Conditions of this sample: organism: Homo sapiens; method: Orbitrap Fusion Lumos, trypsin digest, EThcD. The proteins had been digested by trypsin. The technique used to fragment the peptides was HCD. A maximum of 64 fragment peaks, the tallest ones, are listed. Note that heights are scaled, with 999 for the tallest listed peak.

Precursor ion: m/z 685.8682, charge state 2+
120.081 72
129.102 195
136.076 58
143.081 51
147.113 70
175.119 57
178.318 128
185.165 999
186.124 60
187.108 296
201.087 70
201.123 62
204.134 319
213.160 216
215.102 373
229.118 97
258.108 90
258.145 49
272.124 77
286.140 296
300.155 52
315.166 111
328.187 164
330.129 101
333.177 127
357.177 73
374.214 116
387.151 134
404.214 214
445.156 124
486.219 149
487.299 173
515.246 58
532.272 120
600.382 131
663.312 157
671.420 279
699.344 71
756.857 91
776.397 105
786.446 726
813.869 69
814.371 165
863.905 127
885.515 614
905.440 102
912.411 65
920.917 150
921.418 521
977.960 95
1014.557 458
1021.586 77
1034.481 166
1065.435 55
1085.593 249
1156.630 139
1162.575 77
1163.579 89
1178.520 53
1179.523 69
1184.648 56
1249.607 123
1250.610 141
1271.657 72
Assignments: 175.12 y1; 374.21 y3; 487.30 y4; 600.38 y5; 671.42 y6; 786.45 y7; 885.52 y8; 1014.56 y9; 1085.59 y10; 1156.63 y11; 1271.66 y12; 215.10 b2; 286.14 b3; 357.18 b4; 486.22 b5; 187.11 a2; 258.15 a3; 258.11 int. DAA; 272.12 int. AAE; 300.16 int. AEV; 387.15 int. DAAE
Suggested sequence: VDAAEVDALIQAR (confidence 99%)
Monoisotopic mass: 1369.7201 Da; Precursor error: +1.2 ppm